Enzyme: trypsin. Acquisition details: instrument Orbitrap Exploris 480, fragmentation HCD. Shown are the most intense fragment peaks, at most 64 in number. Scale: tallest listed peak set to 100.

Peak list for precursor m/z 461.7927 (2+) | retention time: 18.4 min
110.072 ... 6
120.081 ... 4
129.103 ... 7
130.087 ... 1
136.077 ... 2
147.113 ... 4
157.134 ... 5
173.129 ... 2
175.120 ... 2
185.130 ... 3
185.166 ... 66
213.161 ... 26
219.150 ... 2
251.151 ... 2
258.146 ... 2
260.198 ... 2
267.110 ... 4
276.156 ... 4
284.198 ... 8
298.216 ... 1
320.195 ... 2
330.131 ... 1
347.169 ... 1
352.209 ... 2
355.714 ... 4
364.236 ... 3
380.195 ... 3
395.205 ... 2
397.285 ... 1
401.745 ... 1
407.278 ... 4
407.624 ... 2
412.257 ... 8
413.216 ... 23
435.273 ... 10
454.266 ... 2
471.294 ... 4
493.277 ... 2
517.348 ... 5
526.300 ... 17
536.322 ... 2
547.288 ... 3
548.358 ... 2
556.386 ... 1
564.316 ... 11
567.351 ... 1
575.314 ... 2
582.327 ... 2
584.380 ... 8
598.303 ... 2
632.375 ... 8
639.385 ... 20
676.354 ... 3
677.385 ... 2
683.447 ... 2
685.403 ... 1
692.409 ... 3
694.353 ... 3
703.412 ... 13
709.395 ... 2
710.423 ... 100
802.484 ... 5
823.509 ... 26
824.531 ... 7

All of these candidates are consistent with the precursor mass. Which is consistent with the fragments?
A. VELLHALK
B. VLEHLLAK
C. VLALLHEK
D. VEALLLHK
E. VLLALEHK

Choose C, VLALLHEK. The number of matched b and y ions is 4 for A, 6 for B, 13 for C, 3 for D and 9 for E.

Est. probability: 0.99
Marked peaks: immonium H 110.072, y1-H2O 129.103, y1-NH3 130.087, y1 147.113, int. LA-CO 157.134, int. LA 185.130, a2 185.166, b2 213.161, int. LH 251.151, y2-H2O 258.146, int. HE 267.110, y2 276.156, b3 284.198, int. LAL 298.216, y5^2+ 320.195, y6^2+ 355.714, int. LLH 364.236, int. LHE 380.195, y3-H2O 395.205, b4 397.285, y7^2+ 412.257, y3 413.216, int. ALLH 435.273, int. LLHE 493.277, y4 526.300, y5 639.385, y6-H2O 692.409, y6 710.423, y7 823.509
Looks chimeric with: KATVALVADTLRK, charge 3, m/z 462.62; its peaks: b5 471.294, y4 517.348, b6 584.380, y5 632.375, b7 683.447, y6 703.412, y7 802.484